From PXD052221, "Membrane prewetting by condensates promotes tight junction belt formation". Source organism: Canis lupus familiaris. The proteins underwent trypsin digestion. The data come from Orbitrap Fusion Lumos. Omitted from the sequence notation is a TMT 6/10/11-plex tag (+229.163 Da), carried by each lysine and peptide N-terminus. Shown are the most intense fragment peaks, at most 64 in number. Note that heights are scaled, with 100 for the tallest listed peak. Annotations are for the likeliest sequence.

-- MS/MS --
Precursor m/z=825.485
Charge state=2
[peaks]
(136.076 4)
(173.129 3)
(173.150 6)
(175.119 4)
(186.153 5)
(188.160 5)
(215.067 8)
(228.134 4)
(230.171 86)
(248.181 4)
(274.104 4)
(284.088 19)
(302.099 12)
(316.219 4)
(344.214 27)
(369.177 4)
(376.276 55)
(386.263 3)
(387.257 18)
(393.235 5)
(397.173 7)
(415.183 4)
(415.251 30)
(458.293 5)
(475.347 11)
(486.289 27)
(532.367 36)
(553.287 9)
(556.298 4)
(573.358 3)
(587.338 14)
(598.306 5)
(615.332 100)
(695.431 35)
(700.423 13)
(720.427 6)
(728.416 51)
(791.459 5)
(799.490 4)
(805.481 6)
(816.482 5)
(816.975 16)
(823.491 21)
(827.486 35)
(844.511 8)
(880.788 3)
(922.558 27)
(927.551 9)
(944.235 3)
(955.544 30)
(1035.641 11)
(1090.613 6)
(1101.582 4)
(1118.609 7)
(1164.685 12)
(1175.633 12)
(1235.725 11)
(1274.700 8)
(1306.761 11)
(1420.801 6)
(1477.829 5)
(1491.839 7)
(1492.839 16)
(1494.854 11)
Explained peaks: 136.076 imm(Y) | 228.134 int VQ | 230.171 tag ion | 316.219 a1 | 344.214 b1 | 376.276 y1 | 387.257 a2 | 415.251 b2 | 458.293 a3 | 475.347 y2 | 486.289 b3 | 532.367 y3 | 587.338 a4 | 598.306 b4-NH3 | 615.332 b4 | 695.431 y4 | 700.423 a5 | 728.416 b5 | 799.490 a6 | 816.482 prec-H2O^2 | 816.975 prec-NH3^2 | 823.491 y5 | 827.486 b6 | 922.558 y6 | 927.551 a7 | 955.544 b7 | 1035.641 y7 | 1090.613 a8 | 1101.582 b8-NH3 | 1118.609 b8 | 1164.685 y8 | 1175.633 b9 | 1235.725 y9 | 1274.700 b10 | 1306.761 y10
Putative peptide: NAAEIVQYGVK
How sure: high
Competing matches: n/a
Molecular formula: C69[13C]8H126N16[15N]2O21 | Matched intensity: 80% | Bonds covered: 10 of 10 | Protein: Semaphorin-3C (SEMA3C, A0A8C0MSG3) | Protein positions: 574-584 | Protein's organism: Canis lupus | Stretches of unproven order: none